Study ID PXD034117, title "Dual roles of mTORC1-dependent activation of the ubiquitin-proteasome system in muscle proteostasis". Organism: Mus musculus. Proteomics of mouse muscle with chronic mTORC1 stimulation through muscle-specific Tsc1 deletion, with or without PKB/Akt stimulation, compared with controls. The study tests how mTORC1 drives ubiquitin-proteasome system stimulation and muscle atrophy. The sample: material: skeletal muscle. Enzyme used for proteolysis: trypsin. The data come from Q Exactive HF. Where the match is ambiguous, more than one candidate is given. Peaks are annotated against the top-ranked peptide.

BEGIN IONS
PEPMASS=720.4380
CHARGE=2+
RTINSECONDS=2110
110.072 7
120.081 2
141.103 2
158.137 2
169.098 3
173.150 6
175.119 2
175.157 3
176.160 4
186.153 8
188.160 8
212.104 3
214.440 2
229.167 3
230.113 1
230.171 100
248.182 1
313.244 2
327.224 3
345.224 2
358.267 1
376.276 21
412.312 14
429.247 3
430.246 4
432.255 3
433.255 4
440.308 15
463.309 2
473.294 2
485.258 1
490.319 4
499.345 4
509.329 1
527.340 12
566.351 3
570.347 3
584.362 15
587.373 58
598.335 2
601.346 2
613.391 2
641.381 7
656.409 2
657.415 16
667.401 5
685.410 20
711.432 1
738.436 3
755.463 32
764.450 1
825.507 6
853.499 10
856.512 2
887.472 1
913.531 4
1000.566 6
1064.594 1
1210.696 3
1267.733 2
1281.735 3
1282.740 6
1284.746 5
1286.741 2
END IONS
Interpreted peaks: 141.103 int PA-CO, 169.098 int PA, 212.104 int PN, 230.171 cleaved tag, 327.224 b1, 358.267 y1-H2O, 376.276 y1, 412.312 a2, 440.308 b2, 473.294 y2-NH3, 490.319 y2, 499.345 a3, 509.329 b3-H2O, 527.340 b3, 566.351 b4-H2O, 570.347 y3-NH3, 584.362 b4, 587.373 y3, 641.381 y4-NH3, 657.415 a5, 667.401 b5-H2O, 685.410 b5, 711.432 precursor-H2O++, 738.436 y5-NH3, 755.463 y5, 764.450 b6-H2O, 825.507 a7, 853.499 b7, 856.512 y6, 913.531 y7, 1000.566 y8, 1064.594 b9
Candidate: (+229.16)-PLSGTPAPNK(+229.16) (confidence 99%)
Formula: C59[13C]8H112N14[15N]2O18
Error: +4.5 ppm
Matched intensity: 78%
Protein: Myozenin-1 (Myoz1, Q9JK37)
Position in protein: 2-11
Taxon: Mus musculus